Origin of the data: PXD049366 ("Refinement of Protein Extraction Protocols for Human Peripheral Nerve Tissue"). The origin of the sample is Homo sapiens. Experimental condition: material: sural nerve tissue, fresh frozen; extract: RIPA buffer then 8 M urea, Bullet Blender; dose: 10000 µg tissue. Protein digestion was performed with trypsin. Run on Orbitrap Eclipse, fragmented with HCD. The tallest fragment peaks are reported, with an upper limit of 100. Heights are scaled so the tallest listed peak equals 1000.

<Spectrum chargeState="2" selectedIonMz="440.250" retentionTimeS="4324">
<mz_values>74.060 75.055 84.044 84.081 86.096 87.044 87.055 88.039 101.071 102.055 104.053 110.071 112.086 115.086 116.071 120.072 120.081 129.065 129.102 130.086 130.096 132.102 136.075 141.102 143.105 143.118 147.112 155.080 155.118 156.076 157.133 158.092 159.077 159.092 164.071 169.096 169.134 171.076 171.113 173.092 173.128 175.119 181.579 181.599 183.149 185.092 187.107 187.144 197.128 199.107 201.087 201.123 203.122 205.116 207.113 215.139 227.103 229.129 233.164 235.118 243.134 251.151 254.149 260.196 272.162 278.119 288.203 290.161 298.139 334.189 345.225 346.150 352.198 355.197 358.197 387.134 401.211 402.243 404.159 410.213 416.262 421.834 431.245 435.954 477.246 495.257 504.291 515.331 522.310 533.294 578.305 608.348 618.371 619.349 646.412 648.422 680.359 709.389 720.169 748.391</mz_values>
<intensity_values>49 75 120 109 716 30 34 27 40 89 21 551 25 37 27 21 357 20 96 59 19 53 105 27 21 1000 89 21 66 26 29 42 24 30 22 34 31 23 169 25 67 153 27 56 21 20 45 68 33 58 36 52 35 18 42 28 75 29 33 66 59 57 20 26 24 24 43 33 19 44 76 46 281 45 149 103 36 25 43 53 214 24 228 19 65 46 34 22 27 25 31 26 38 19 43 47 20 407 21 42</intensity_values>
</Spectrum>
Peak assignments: 74.060 T immonium, 84.044 E-H2O immonium, 86.096 L/I immonium, 102.055 E immonium, 110.071 H immonium, 132.102 y1, 143.118 a2, 171.113 b2, 187.144 int(IT-CO), 197.128 int(IT-H2O), 199.107 int(PE-CO), 215.139 int(IT), 227.103 int(PE), 235.118 int(HP), 243.134 y2-H2O, 251.151 int(LH), 254.149 b3-H2O, 272.162 b3, 334.189 int(TLH-H2O), 352.198 int(TLH), 355.197 y6^2+, 358.197 y3, 431.245 parent-H2O^2+, 477.246 y4-H2O, 495.257 y4, 504.291 b5-H2O, 522.310 b5, 608.348 y5, 619.349 b6, 709.389 y6, 748.391 b7
Top candidate: GITLHPEL - confident
Calculated monoisotopic mass: 878.4862 Da | Protein match: Long-chain-fatty-acid--CoA ligase 1 (ACSL1, P33121) | Organism: Homo sapiens | Observed mass: 878.485 Da | Peptide ends: one end was not made by the enzyme | Stretches of unproven order: G1-I2